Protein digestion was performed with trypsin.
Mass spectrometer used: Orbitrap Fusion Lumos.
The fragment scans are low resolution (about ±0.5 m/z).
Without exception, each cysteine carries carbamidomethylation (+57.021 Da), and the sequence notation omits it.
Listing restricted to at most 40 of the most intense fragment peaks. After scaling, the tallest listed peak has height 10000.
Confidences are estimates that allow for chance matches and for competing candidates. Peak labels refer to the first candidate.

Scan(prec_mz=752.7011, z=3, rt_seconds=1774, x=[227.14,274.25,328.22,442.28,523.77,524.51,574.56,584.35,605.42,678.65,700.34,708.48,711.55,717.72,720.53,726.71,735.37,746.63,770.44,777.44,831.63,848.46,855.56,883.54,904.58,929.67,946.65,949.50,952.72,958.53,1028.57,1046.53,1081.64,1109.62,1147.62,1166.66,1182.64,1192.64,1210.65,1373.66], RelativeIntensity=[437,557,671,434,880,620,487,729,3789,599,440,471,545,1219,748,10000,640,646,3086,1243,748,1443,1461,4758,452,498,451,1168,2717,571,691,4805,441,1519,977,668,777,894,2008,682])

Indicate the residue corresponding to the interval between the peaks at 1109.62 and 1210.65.
Taking the difference yields 101.03, in agreement with threonine (T), residue mass 101.05.

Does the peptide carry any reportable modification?
No, none to report.

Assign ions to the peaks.
605.42 is y5, 720.53 is y6 +D, 777.44 is y7 +G, 848.46 is y8 +A, 949.50 is y9 +T, 1046.53 is y10 +P, 523.77 is y10²⁺, 1147.62 is y11 +T, 574.56 is y11²⁺, 1373.66 is y13 +PE, 958.53 is y19²⁺, 584.35 is b6, 770.44 is b8 +GE, 883.54 is b9 +L, 442.28 is b9²⁺, 1109.62 is b11 +PE, 1210.65 is b12 +T, 1028.57 is y10-H2O, 1192.64 is b12-H2O, 855.56 is a9

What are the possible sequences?
LRAGADGELPETPTAGDPAFDR
Probability correct: 99%

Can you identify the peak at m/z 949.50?
The peak at m/z 949.50 is assigned to y9, which represents the last 9 residues (TAGDPAFDR), charge 1+.

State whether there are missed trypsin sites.
Yes, 1; the enzyme did not cut after R2.

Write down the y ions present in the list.
y5, y6, y7, y8, y9, y10, y11, y13 and y19.